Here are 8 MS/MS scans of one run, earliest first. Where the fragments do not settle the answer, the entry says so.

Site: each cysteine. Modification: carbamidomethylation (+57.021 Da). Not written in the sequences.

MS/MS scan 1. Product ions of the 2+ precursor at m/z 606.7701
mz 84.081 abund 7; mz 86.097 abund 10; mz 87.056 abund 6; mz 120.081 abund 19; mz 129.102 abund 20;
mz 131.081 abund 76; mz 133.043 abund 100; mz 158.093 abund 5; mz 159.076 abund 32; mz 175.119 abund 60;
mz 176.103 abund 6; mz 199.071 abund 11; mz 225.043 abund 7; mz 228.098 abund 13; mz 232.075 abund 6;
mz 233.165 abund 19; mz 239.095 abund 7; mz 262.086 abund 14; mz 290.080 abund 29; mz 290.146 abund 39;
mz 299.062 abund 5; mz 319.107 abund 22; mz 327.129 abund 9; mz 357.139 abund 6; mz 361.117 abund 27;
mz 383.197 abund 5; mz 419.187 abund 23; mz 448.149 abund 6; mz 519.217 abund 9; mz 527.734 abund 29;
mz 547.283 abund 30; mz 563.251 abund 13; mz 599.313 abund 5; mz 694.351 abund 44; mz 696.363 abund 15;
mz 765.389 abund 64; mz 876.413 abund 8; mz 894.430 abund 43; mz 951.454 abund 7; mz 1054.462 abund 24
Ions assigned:
ion	m/z
K-NH3 immonium	84.081
F immonium	120.081
a2	131.081
C(cam) immonium	133.043
y1-NH3	158.093
b2	159.076
y1	175.119
int AC	232.075
int CE-CO	262.086
int CE	290.080
y2	290.146
b3	319.107
int ACE	361.117
y6++	383.197
y3	419.187
b4	448.149
y8-NH3++	519.217
y8++	527.734
y4	547.283
y9++	563.251
y5	694.351
y6	765.389
y7-H2O	876.413
y7	894.430
y8	1054.462
Ranking:
1. SACEAFKEDR, probability 0.99

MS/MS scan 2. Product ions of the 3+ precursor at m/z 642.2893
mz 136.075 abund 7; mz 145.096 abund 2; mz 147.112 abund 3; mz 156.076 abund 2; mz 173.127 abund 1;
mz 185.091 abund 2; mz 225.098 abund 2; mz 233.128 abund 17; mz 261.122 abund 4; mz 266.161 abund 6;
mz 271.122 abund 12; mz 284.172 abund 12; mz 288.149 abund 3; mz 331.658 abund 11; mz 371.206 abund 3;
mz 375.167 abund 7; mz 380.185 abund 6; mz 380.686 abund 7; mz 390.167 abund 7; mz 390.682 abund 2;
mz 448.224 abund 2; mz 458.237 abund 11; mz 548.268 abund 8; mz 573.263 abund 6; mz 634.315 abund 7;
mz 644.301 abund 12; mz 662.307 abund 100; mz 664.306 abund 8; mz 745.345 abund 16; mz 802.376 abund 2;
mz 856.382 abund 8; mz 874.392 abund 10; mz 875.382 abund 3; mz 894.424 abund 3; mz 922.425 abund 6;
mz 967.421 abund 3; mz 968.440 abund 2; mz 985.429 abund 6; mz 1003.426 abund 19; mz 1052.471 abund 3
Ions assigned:
ion	m/z
Y immonium	136.075
y1	147.112
int SH	225.098
int PY-CO	233.128
int PY	261.122
y2-H2O	266.161
b2-NH3	271.122
y2	284.172
b2	288.149
b5++	331.658
y3	371.206
int PYN	375.167
b6++	380.185
int PYE	390.167
y4	458.237
b4	548.268
y5	573.263
a5	634.315
y6	644.301
b5	662.307
y7	745.345
y8-H2O	856.382
y8	874.392
a7	894.424
b7	922.425
y9-H2O	985.429
y9	1003.426
Ranking:
1. MRPYNPYEETADSSHK, probability 0.99

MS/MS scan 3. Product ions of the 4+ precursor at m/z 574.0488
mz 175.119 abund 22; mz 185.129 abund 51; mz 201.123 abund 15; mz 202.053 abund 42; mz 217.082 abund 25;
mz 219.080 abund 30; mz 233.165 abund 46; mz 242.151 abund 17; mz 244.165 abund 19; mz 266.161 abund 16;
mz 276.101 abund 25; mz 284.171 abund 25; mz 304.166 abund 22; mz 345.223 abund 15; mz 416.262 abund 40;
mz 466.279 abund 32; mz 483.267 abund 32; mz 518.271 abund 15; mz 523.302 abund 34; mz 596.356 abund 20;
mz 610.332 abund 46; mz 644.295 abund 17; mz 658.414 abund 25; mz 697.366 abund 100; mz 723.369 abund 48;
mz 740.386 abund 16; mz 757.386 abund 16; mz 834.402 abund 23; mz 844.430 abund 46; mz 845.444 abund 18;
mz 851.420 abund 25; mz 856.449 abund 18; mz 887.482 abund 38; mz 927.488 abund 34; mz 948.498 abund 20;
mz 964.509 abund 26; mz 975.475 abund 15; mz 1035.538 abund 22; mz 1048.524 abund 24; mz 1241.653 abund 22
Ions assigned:
ion	m/z
b2	219.080
int IGA	242.151
y2-H2O	266.161
b3	276.101
y2	284.171
y5	483.267
y11++	518.271
y6	596.356
y13++	610.332
y10	948.498
y11	1035.538
Ranking:
1. AM(ox)GLSDRDIVALSGGHTIGAAHK, probability 0.90
Probably co-isolated: VGFFSSGPPPR, charge 2, m/z 574.30; its peaks: y1 175.119, b3 304.166, y4 466.279, y5 523.302, y7 697.366, y8 844.430, y10 1048.524

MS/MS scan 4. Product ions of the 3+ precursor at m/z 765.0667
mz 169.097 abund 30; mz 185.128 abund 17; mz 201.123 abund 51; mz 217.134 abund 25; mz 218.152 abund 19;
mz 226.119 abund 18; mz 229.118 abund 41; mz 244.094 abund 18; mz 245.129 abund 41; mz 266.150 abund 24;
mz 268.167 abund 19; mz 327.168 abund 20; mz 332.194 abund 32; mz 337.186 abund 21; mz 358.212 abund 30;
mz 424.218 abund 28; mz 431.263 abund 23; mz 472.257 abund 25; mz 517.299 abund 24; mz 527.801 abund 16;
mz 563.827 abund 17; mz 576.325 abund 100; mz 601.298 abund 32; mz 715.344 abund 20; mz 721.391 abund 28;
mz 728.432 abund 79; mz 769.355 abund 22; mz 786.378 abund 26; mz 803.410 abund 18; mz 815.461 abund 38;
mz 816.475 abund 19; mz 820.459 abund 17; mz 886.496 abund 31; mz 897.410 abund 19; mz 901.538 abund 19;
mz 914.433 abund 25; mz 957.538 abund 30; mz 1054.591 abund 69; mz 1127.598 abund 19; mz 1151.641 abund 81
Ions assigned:
ion	m/z
int PA	169.097
a2	201.123
int PF-CO	217.134
y2	218.152
int QP	226.119
b2	229.118
int NE	244.094
int PF	245.129
int PPA	266.150
int PAAS	327.168
y3	332.194
int PPAA	337.186
int PFL	358.212
int PPAAS	424.218
y4	431.263
int PFLN	472.257
y11++	527.801
y12++	576.325
int PFLNE	601.298
int PFLNEN	715.344
y7	728.432
y8	815.461
y9	886.496
y10	957.538
y11	1054.591
y12	1151.641
Ranking:
1. VEPFLNENAQPPAASPSIVNAK, probability 0.90

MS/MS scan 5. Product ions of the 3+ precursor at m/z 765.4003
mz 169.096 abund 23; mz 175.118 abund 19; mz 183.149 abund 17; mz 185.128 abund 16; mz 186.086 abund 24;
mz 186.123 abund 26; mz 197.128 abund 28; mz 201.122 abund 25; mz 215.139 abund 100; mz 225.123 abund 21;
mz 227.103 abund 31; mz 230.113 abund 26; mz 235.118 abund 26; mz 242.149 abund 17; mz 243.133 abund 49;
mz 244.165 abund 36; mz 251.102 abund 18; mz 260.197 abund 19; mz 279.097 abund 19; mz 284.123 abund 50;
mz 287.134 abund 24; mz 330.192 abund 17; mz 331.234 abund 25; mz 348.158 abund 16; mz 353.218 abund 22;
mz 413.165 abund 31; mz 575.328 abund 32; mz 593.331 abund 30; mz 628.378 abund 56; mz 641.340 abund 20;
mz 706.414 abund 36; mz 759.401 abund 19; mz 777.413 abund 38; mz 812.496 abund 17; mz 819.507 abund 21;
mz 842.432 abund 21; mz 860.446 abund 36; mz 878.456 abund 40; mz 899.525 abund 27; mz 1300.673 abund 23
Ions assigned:
ion	m/z
b2	235.118
int PAD	284.123
b3-H2O	330.192
int LSM(ox)	348.158
int PADE	413.165
b5	575.328
y5	593.331
y6	706.414
y14++	759.401
b7	777.413
y7	819.507
b16-H2O++	842.432
y16++	860.446
b8	878.456
Ranking:
1. HPLNIMATPADEGQLLSM(ox)LVK, probability 0.90

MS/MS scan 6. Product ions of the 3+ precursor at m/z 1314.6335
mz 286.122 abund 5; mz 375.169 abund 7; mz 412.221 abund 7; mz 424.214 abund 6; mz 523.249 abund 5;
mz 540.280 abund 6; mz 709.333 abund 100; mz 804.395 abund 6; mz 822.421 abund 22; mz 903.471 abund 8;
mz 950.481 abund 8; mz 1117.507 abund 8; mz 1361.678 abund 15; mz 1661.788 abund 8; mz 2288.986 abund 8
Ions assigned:
ion	m/z
int PGM	286.122
int QM(ox)V	375.169
b5-H2O	412.221
y3	424.214
b6-H2O	540.280
y6	709.333
b8-H2O	804.395
y7	822.421
b9-H2O	903.471
y8	950.481
y12	1361.678
y15	1661.788
Ranking:
1. LGGTTQYTVNNQM(ox)VNATLMNIADNPTNVQLPGMYNK, probability 0.30
2. LGGTTQYTVNNQMVNATLM(ox)NIADNPTNVQLPGMYNK, probability 0.30
3. none of these, probability 0.40

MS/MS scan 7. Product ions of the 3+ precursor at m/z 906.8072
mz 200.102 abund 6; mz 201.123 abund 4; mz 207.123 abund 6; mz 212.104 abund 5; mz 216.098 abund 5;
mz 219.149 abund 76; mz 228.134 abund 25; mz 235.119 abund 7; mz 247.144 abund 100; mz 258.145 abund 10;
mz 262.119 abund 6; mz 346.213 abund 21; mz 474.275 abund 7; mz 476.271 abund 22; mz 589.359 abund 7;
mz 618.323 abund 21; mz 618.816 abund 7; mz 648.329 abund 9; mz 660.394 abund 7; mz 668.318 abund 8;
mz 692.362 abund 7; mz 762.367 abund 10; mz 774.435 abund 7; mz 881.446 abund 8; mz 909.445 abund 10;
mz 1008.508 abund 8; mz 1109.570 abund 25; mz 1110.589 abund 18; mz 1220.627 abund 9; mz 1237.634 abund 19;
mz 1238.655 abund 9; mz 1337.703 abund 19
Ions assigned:
ion	m/z
int TV	201.123
int PH-CO	207.123
int QS	216.098
a2	219.149
int VQ	228.134
int PH	235.119
b2	247.144
y2-H2O	258.145
int NF	262.119
b3	346.213
b4	474.275
y4	476.271
y5	589.359
b10++	618.323
int PHYLH	648.329
y6	660.394
int PHYLHN	762.367
y7	774.435
y10	1109.570
y11-NH3	1220.627
y11	1237.634
Ranking:
1. VFVQPHYLHNFVQSTFNALTVEK, probability 0.90

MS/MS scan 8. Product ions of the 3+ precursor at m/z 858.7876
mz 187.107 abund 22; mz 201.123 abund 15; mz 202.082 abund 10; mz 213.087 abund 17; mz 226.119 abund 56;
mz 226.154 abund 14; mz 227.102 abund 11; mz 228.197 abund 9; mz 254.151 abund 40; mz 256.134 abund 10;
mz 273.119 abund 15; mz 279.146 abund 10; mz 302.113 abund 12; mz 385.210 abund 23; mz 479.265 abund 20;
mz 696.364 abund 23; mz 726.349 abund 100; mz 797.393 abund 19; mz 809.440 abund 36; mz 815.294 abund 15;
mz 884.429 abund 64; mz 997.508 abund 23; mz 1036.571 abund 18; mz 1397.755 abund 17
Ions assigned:
ion	m/z
int VS	187.107
int IS	201.123
int DP	213.087
int SQG	273.119
b4	385.210
b7	696.364
y6	726.349
y7	797.393
b8	809.440
y8	884.429
y9	997.508
b10	1036.571
Ranking:
1. VGLDPDVLVQVVSQGAISAPMYSTK, probability 0.90

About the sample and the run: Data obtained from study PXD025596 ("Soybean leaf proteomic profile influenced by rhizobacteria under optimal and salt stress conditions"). Sample organism: Glycine max. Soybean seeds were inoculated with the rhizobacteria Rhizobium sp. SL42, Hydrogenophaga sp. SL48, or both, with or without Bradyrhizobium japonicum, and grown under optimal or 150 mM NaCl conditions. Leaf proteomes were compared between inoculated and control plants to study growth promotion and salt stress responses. Recorded for this sample: material: leaf; setting: growth chamber, vermiculite; time: 28 days after planting. Protein cleavage by trypsin. Data were collected on Q Exactive HF.